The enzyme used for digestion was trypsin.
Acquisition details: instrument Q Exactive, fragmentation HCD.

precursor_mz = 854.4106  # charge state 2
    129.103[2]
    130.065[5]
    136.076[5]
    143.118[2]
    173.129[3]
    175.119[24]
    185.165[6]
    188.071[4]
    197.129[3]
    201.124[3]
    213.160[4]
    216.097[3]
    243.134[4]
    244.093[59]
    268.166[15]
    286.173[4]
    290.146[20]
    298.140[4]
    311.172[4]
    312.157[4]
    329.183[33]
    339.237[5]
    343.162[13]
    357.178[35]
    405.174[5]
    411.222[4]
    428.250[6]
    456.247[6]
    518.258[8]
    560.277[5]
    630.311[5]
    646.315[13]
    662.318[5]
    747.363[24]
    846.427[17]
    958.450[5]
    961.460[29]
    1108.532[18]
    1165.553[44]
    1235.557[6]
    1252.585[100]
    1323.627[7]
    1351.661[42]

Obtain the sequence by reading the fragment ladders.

The precursor, m/z 854.4106 with charge state 2+, has neutral mass 1706.807 Da.

In the y series, reading runs from the C-terminus and begins at water plus a proton (19.018):
y1 175.119: +156.101 = R
y2 290.146: +115.027 = D
y3 405.174: +115.028 = D
y4 518.258: +113.084 = L/I
y5 646.315: +128.057 = Q
y7 846.427: +200.112 = a gap that could be L/I + S, or T + V
y9 1108.532: +262.105 = a gap that could be D + F
y10 1165.553: +57.021 = G
y11 1252.585: +87.032 = S
y12 1351.661: +99.076 = V
Final y -> MH+: 356.15 = an open gap

b ions read from the N-terminal end; the starting point is a proton (1.007):
b 244.093: +243.086 = a gap that could be D + Q, or E + N, or G + W
b 357.178: +113.085 = L/I
b 456.247: +99.069 = V
b 747.363: +291.116 = a gap that could be Q + Y
b 961.460: +214.097 = a gap that could be D + V

Joining the ladders at b 747.363 and y 1108.532: 147.07 = F
Joining the ladders at b 747.363 and y 846.427: 115.03 = D
Joining the ladders at b 961.460 and y 846.427: 99.07 = V
Joining the ladders at b 961.460 and y 646.315: 101.05 = T

Putting the steps together: [gap 243.086]LVSGFDVTQLDDR. This is not a full sequence. I and L are not distinguished.

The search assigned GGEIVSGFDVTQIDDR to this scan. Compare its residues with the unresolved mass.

243.086: GGE, 243.086 by calculation
Peptide mass: 1706.811 Da (calculated).

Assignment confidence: 0.99
Ions assigned: internal-VT-CO 173.129 | y1 175.119 | internal-IV-CO 185.165 | internal-VT 201.124 | internal-IV 213.160 | a3 216.097 | internal-EI 243.134 | b3 244.093 | y2 290.146 | a4 329.183 | b4 357.178 | y3 405.174 | a5 428.250 | b5 456.247 | y4 518.258 | y5 646.315 | b8 747.363 | y7 846.427 | b10 961.460 | y9 1108.532 | y10 1165.553 | y11-NH3 1235.557 | y11 1252.585 | y12 1351.661